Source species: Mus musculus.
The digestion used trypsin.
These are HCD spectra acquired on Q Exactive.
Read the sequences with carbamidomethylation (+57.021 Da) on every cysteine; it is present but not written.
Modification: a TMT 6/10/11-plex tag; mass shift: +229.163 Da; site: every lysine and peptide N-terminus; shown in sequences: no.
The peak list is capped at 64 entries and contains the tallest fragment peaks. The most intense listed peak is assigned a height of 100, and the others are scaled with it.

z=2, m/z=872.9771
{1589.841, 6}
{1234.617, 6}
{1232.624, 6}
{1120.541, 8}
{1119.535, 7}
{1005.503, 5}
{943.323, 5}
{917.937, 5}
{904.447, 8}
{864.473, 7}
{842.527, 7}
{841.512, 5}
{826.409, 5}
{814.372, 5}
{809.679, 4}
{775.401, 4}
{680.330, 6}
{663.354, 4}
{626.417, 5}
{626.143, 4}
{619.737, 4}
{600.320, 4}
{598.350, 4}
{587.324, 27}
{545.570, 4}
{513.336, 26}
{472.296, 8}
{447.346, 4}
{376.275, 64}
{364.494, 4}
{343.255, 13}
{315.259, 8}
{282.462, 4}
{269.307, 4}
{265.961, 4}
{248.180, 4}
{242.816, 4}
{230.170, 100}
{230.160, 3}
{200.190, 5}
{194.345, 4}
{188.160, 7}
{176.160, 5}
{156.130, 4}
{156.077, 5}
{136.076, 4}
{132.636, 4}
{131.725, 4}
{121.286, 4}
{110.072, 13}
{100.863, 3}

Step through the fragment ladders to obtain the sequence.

The precursor appears at m/z 872.9771 with charge 2+; its neutral mass is 1743.940 Da.

The y-ion series, read from the C-terminus, with a start of 19.018 (water plus a proton):
y1 376.275: +357.257 = K(+229.16)
y2 513.336: +137.061 = H
y3 626.417: +113.081 = L/I
y5 841.512: +215.095 = a gap, perhaps N + T, or Q + S
Final y -> MH+: 903.43 = residues left unassigned

b ladder, starting at 1.007 for a proton, read from the N-terminus:
b1 343.255: +342.248 = L/I with the terminal +229.16
b2 472.296: +129.041 = E
b3 587.324: +115.028 = D
b5 775.401: +188.077 = a gap, perhaps G + M, or S + T
b6 904.447: +129.046 = E
b7 1005.503: +101.056 = T
b8 1119.535: +114.032 = N
b9 1232.624: +113.089 = L/I
Mass difference, last b ion to MH+ minus H2O: 494.31 = a gap, perhaps H + K(+229.16)

Partial sequence: LED<188.077>ETNLHK. Read L as L or I.

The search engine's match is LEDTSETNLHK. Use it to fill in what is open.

The gap of 188.077 is TS, calculated 188.080.
Total: 1743.941 Da calculated, 1743.940 Da from the precursor.

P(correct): 99%
Explained peaks:
- imm(H), 110.072
- intact tag, 230.170
- a1, 315.259
- b1, 343.255
- y1, 376.275
- b2, 472.296
- y2, 513.336
- b3, 587.324
- y3, 626.417
- b5, 775.401
- y5, 841.512
- precursor-NH3^2, 864.473
- b6, 904.447
- b7, 1005.503
- b8, 1119.535
- b8 13C, 1120.541
- b9, 1232.624